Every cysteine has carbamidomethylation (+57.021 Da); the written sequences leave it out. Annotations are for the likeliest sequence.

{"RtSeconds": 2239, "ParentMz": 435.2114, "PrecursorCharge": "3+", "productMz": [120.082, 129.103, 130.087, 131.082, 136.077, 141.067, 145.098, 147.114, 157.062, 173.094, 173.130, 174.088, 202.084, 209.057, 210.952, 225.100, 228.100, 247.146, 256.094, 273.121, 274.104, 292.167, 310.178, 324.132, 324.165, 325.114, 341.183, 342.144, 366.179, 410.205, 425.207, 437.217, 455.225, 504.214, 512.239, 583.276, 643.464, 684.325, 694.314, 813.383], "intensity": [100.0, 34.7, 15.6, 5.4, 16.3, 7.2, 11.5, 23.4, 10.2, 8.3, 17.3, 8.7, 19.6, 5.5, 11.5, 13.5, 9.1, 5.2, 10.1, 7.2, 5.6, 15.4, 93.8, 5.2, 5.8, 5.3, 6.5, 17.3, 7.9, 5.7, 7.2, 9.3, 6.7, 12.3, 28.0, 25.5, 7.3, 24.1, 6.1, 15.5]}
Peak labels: 120.082 imm(F) | 129.103 y1-H2O+ | 130.087 y1-NH3+ | 136.077 imm(Y) | 145.098 internal TA-CO | 147.114 y1+ | 173.094 internal TA | 174.088 a2+ | 202.084 b2+ | 256.094 b3-NH3+ | 273.121 b3+ | 274.104 internal ASD | 292.167 y2-H2O+ | 310.178 y2+ | 342.144 b4-H2O+ | 425.207 y3+ | 455.225 b5-H2O+ | 512.239 y4+ | 583.276 y5+ | 684.325 y6+ | 813.383 y7-H2O+
ID: NSASLFTASDYK
Assignment confidence: 0.99
Other candidates: none close
PTMs: none; Chemical formula: C57H86N14O21; Monoisotopic mass: 1302.6092 Da; Error: +2.4 ppm; Intensity explained: 76%; Bond coverage: 8 of 11; Neutral mass: 1302.612 Da; Residues whose order the peaks leave open: N1-S2, S4-F6

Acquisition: The origin of the sample is Homo sapiens. Enzyme used for proteolysis: trypsin. Frag. method: HCD.